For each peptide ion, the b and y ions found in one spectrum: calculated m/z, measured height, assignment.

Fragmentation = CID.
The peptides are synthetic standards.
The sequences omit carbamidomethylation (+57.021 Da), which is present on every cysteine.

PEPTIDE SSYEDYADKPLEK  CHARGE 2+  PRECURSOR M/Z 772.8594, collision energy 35
-----
{276.155, 114} [y2]
{338.135, 55} [b3]
{365.211, 29} [y6++]
{389.239, 63} [y3]
{467.177, 70} [b4]
{482.261, 71} [y8++]
{486.292, 652} [y4]
{530.217, 32} [b9++]
{539.774, 119} [y9++]
{578.743, 34} [b10++]
{582.204, 200} [b5]
{604.296, 187} [y10++]
{614.387, 999} [y5]
{635.285, 76} [b11++]
{685.827, 641} [y11++]
{729.343, 570} [y12++]
{729.414, 570} [y6]
{745.268, 319} [b6]
{800.451, 631} [y7]
{816.305, 137} [b7]
{931.332, 418} [b8]
{963.515, 636} [y8]
{1059.427, 94} [b9]
{1078.542, 531} [y9]
{1156.479, 17} [b10]
{1207.584, 195} [y10]
{1269.563, 153} [b11]
{1370.647, 41} [y11]
{1398.606, 241} [b12]
-----

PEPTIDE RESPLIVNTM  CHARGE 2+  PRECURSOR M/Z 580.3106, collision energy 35
-----
{251.106, 100} [y2]
{286.151, 14} [b2]
{292.164, 1} [b5++]
{365.149, 235} [y3]
{373.183, 52} [b3]
{398.240, 26} [b7++]
{455.261, 27} [b8++]
{464.217, 323} [y4]
{470.236, 9} [b4]
{505.785, 999} [b9++]
{583.320, 4} [b5]
{690.385, 7} [y6]
{696.404, 719} [b6]
{787.438, 51} [y7]
{795.472, 615} [b7]
{874.470, 6} [y8]
{909.515, 140} [b8]
{1010.563, 85} [b9]
-----

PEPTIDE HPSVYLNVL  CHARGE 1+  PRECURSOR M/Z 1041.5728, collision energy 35
-----
{322.151, 9} [b3]
{345.213, 11} [y3]
{421.219, 26} [b4]
{458.297, 14} [y4]
{584.283, 64} [b5]
{621.361, 51} [y5]
{697.367, 164} [b6]
{720.429, 36} [y6]
{807.461, 108} [y7]
{811.410, 216} [b7]
{904.514, 505} [y8]
{910.478, 999} [b8]
-----

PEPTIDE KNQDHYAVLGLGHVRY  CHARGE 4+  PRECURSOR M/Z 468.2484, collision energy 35
-----
{182.081, 116} [y1]
{186.106, 4} [b3++]
{192.108, 2} [y4+++]
{208.435, 11} [b5+++]
{211.115, 6} [y5+++]
{219.129, 3} [y3++]
{243.145, 25} [b2]
{286.468, 22} [b7+++]
{287.658, 160} [y4++]
{305.512, 7} [y8+++]
{312.148, 183} [b5++]
{316.169, 176} [y5++]
{338.182, 84} [y2]
{338.535, 84} [y9+++]
{357.186, 15} [b9+++]
{362.214, 18} [y10+++]
{371.204, 80} [b3]
{372.711, 75} [y6++]
{376.193, 78} [b10+++]
{393.680, 134} [b6++]
{401.222, 206} [y7++]
{413.888, 61} [b11+++]
{416.568, 205} [y11+++]
{429.199, 115} [b7++]
{437.251, 268} [y3]
{457.764, 425} [y8++]
{462.254, 44} [y12+++]
{478.581, 110} [b13+++]
{478.733, 110} [b8++]
{486.231, 85} [b4]
{507.298, 517} [y9++]
{511.604, 22} [b14+++]
{535.275, 61} [b9++]
{542.817, 999} [y10++]
{543.283, 999} [y14+++]
{563.638, 176} [b15+++]
{563.786, 176} [b10++]
{574.310, 137} [y4]
{581.297, 502} [y15+++]
{620.328, 92} [b11++]
{623.290, 228} [b5]
{624.348, 604} [y11++]
{631.331, 343} [y5]
{648.838, 56} [b12++]
{692.878, 19} [y12++]
{717.368, 9} [b13++]
{744.415, 33} [y6]
{750.391, 63} [y13++]
{786.353, 6} [b6]
{801.437, 166} [y7]
{814.421, 1} [y14++]
{844.953, 2} [b15++]
{857.390, 9} [b7]
{871.442, 1} [y15++]
{914.521, 61} [y8]
{956.458, 4} [b8]
{1013.589, 9} [y9]
{1084.626, 3} [y10]
{1126.564, 3} [b10]
{1247.690, 1} [y11]
{1296.670, 1} [b12]
-----

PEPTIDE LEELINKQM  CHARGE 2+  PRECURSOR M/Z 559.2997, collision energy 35
-----
{243.134, 315} [b2]
{278.117, 100} [y2]
{317.173, 5} [y5++]
{372.177, 177} [b3]
{406.212, 87} [y3]
{420.745, 47} [b7++]
{438.236, 18} [y7++]
{484.774, 999} [b8++]
{485.261, 999} [b4]
{520.255, 398} [y4]
{598.345, 245} [b5]
{633.339, 275} [y5]
{712.388, 87} [b6]
{746.423, 132} [y6]
{840.483, 276} [b7]
{875.466, 267} [y7]
{968.541, 488} [b8]
{1004.508, 9} [y8]
-----

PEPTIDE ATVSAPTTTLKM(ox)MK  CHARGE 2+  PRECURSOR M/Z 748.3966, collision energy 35
-----
{272.160, 7} [b3]
{278.153, 80} [y2]
{359.193, 27} [b4]
{425.189, 57} [y3]
{430.230, 33} [b5]
{434.735, 8} [y7++]
{485.259, 8} [y8++]
{527.282, 5} [b6]
{533.785, 115} [y9++]
{536.306, 11} [b11++]
{553.284, 46} [y4]
{569.304, 98} [y10++]
{609.824, 5} [b12++]
{612.820, 242} [y11++]
{628.330, 21} [b7]
{662.354, 159} [y12++]
{666.368, 47} [y5]
{675.344, 28} [b13++]
{712.878, 54} [y13++]
{729.378, 21} [b8]
{767.415, 50} [y6]
{830.425, 6} [b9]
{868.463, 48} [y7]
{943.509, 16} [b10]
{969.511, 45} [y8]
{1066.563, 999} [y9]
{1071.604, 19} [b11]
{1137.601, 95} [y10]
{1218.640, 8} [b12]
{1224.633, 125} [y11]
{1323.701, 11} [y12]
{1349.680, 33} [b13]
-----

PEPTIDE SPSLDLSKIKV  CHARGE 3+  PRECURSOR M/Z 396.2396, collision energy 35
-----
{118.086, 10} [y1]
{185.092, 165} [b2]
{244.184, 21} [y4++]
{246.181, 71} [y2]
{272.124, 8} [b3]
{287.700, 12} [y5++]
{344.242, 148} [y6++]
{359.265, 25} [y3]
{401.755, 23} [y7++]
{414.727, 9} [b8++]
{458.297, 67} [y8++]
{471.269, 5} [b9++]
{487.360, 15} [y4]
{500.235, 77} [b5]
{501.813, 999} [y9++]
{535.316, 69} [b10++]
{550.340, 175} [y10++]
{574.392, 27} [y5]
{613.319, 5} [b6]
{687.476, 12} [y6]
{700.351, 1} [b7]
{802.503, 15} [y7]
{828.446, 1} [b8]
{941.530, 6} [b9]
{1002.619, 1} [y9]
-----

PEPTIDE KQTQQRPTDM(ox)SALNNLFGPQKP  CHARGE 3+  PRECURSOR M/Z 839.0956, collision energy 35
-----
{235.142, 1} [y4++]
{244.166, 8} [y2]
{257.161, 26} [b2]
{337.187, 66} [y6++]
{358.208, 25} [b3]
{372.224, 19} [y3]
{385.717, 39} [b6++]
{434.243, 9} [b7++]
{469.277, 66} [y4]
{486.267, 26} [b4]
{507.772, 11} [y9++]
{526.298, 120} [y5]
{542.281, 225} [b9++]
{564.314, 28} [y10++]
{614.326, 45} [b5]
{643.349, 42} [y12++]
{659.314, 81} [b11++]
{673.367, 124} [y6]
{694.833, 135} [b12++]
{716.866, 43} [y13++]
{751.375, 213} [b13++]
{770.427, 120} [b6]
{774.380, 111} [y14++]
{786.451, 181} [y7]
{808.396, 259} [b14++]
{865.418, 109} [b15++]
{867.480, 64} [b7]
{873.430, 53} [y16++]
{900.494, 88} [y8]
{921.960, 182} [b16++]
{951.481, 75} [y17++]
{968.527, 51} [b8]
{995.494, 940} [b17++]
{1014.537, 166} [y9]
{1015.510, 289} [y18++]
{1024.005, 635} [b18++]
{1072.531, 77} [b19++]
{1079.539, 99} [y19++]
{1083.554, 111} [b9]
{1127.621, 260} [y10]
{1130.063, 439} [y20++]
{1136.561, 999} [b20++]
{1194.092, 346} [y21++]
{1198.658, 40} [y11]
{1200.608, 274} [b21++]
{1230.590, 23} [b10]
{1285.690, 31} [y12]
{1317.622, 27} [b11]
{1388.659, 12} [b12]
{1432.725, 109} [y13]
{1501.743, 21} [b13]
{1547.752, 7} [y14]
{1615.786, 1} [b14]
{1729.829, 3} [b15]
-----

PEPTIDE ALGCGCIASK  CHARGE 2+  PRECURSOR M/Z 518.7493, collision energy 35
-----
{147.113, 2} [y1]
{185.128, 142} [b2]
{234.145, 121} [y2]
{242.150, 44} [b3]
{289.652, 1} [y5++]
{305.182, 137} [y3]
{318.163, 3} [y6++]
{398.178, 27} [y7++]
{402.181, 82} [b4]
{418.266, 57} [y4]
{426.689, 444} [y8++]
{459.202, 23} [b5]
{483.231, 156} [y9++]
{578.297, 34} [y5]
{619.233, 48} [b6]
{635.318, 232} [y6]
{732.317, 81} [b7]
{795.349, 118} [y7]
{803.354, 112} [b8]
{852.370, 999} [y8]
{890.386, 60} [b9]
-----

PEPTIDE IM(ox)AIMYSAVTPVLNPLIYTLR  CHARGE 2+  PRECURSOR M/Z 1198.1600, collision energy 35
-----
{389.251, 19} [y3]
{445.248, 26} [b4]
{552.314, 98} [y4]
{576.288, 18} [b5]
{601.369, 5} [y10++]
{649.895, 30} [y11++]
{665.398, 48} [y5]
{700.419, 3} [y12++]
{739.352, 68} [b6]
{778.482, 35} [y6]
{785.472, 29} [y14++]
{826.384, 18} [b7]
{875.535, 132} [y7]
{897.421, 108} [b8]
{910.519, 16} [y16++]
{989.578, 214} [y8]
{996.489, 216} [b9]
{1032.582, 21} [y18++]
{1097.537, 276} [b10]
{1102.662, 72} [y9]
{1141.618, 21} [y20++]
{1293.658, 64} [b12]
{1298.783, 999} [y11]
{1399.831, 738} [y12]
{1406.742, 31} [b13]
{1498.899, 239} [y13]
{1520.785, 71} [b14]
{1569.936, 80} [y14]
{1656.968, 89} [y15]
{1730.922, 26} [b16]
{1820.032, 46} [y16]
{1844.006, 55} [b17]
{1951.072, 14} [y17]
-----

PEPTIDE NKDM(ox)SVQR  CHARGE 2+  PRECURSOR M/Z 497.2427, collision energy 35
-----
{175.119, 353} [y1]
{243.145, 451} [b2]
{245.143, 107} [y4++]
{253.107, 110} [b4++]
{303.178, 67} [y2]
{318.660, 34} [y5++]
{358.172, 166} [b3]
{376.174, 96} [y6++]
{402.246, 633} [y3]
{410.187, 169} [b7++]
{440.221, 721} [y7++]
{505.208, 100} [b4]
{592.240, 139} [b5]
{636.313, 293} [y5]
{691.308, 999} [b6]
{751.340, 490} [y6]
{819.367, 187} [b7]
{879.435, 53} [y7]
-----

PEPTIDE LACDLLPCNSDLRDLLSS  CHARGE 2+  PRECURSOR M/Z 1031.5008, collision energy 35
-----
{306.166, 1} [y3]
{345.159, 6} [b3]
{419.250, 1} [y4]
{460.186, 27} [b4]
{503.264, 1} [y9++]
{534.277, 3} [y5]
{560.286, 1} [y10++]
{573.270, 79} [b5]
{640.301, 17} [y11++]
{686.354, 223} [b6]
{690.378, 35} [y6]
{745.369, 8} [y13++]
{764.866, 8} [b13++]
{783.407, 6} [b7]
{801.911, 5} [y14++]
{803.462, 43} [y7]
{822.379, 54} [b14++]
{859.425, 3} [y15++]
{878.921, 174} [b15++]
{918.489, 21} [y8]
{935.464, 254} [b16++]
{939.440, 24} [y16++]
{943.438, 12} [b8]
{978.979, 100} [b17++]
{1005.521, 27} [y9]
{1057.480, 4} [b9]
{1119.564, 16} [y10]
{1144.513, 5} [b10]
{1259.539, 15} [b11]
{1279.595, 17} [y11]
{1372.624, 22} [b12]
{1376.647, 999} [y12]
{1489.732, 76} [y13]
{1528.725, 23} [b13]
{1602.816, 15} [y14]
{1643.752, 13} [b14]
{1717.843, 10} [y15]
{1756.836, 15} [b15]
{1869.920, 1} [b16]
-----

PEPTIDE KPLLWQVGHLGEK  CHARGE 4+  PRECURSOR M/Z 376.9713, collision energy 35
-----
{147.113, 10} [y1]
{167.092, 3} [y3++]
{170.123, 11} [b3++]
{195.111, 3} [y5+++]
{214.119, 3} [y6+++]
{223.634, 3} [y4++]
{226.155, 58} [b2]
{247.141, 36} [y7+++]
{276.155, 7} [y2]
{289.828, 107} [y8+++]
{292.164, 28} [y5++]
{319.705, 554} [b5++]
{320.674, 310} [y6++]
{333.177, 18} [y3]
{339.239, 79} [b3]
{351.854, 232} [y9+++]
{353.875, 3} [b9+++]
{370.208, 999} [y7++]
{383.734, 115} [b6++]
{389.549, 38} [y10+++]
{391.569, 1} [b10+++]
{410.577, 2} [b11+++]
{427.243, 146} [y11+++]
{433.268, 94} [b7++]
{434.238, 600} [y8++]
{446.261, 13} [y4]
{452.323, 227} [b4]
{453.591, 88} [b12+++]
{459.594, 34} [y12+++]
{527.277, 180} [y9++]
{530.309, 3} [b9++]
{583.320, 5} [y5]
{615.361, 1} [b11++]
{638.402, 77} [b5]
{640.341, 16} [y6]
{640.362, 16} [y11++]
{688.888, 1} [y12++]
{739.410, 2} [y7]
{766.461, 15} [b6]
{865.529, 1} [b7]
-----